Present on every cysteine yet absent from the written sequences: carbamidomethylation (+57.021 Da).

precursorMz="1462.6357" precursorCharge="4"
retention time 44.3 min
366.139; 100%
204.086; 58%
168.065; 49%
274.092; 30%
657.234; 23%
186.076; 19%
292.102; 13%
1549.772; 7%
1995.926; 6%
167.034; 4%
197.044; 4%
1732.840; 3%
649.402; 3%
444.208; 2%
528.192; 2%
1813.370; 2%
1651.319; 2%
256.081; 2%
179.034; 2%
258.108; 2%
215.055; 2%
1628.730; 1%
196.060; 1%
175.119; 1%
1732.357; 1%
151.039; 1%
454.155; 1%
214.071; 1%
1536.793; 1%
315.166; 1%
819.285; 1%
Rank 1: no peptide assigned
Neutral mass: 5846.514 Da

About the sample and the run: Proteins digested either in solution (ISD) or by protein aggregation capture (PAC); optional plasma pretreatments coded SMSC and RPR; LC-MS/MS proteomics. Proteolysis: trypsin. Peptides were fragmented with HCD.